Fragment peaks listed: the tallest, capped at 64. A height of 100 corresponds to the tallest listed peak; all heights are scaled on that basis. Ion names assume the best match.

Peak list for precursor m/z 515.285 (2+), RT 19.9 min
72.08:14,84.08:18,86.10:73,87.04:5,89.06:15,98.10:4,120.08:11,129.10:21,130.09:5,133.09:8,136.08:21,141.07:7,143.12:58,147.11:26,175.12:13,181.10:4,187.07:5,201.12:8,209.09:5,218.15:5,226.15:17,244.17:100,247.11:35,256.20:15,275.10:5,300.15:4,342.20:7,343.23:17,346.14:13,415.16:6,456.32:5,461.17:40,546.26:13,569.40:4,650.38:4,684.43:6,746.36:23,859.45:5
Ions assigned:
  72.08 Imm-V
  84.08 Imm-K-NH3
  86.10 Imm-L/I
  129.10 y(1)-H2O
  130.09 y(1)-NH3
  136.08 Imm-Y
  147.11 y(1)
  187.07 int. AD
  226.15 y(2)-H2O
  244.17 y(2)
  247.11 a(2)
  275.10 b(2)
  300.15 int. ADI
  342.20 int. DII
  343.23 y(3)
  346.14 b(3)
  456.32 y(4)
  461.17 b(4)
  569.40 y(5)
  684.43 y(6)
Putative peptide: (-17.03)-QYADIIVPK (99%)
Theoretical neutral mass: 1028.5542 Da; Explained intensity: 68%; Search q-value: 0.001

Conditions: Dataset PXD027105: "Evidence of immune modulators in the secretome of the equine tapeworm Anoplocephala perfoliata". Sample details: organism: Anoplocephala perfoliata; material: excretory-secretory products (culture supernatant of adult worms); medium: supplemented DMEM; time: 5 h in vitro maintenance. Proteolysis: trypsin. Tandem mass spectra were obtained on Q Exactive HF.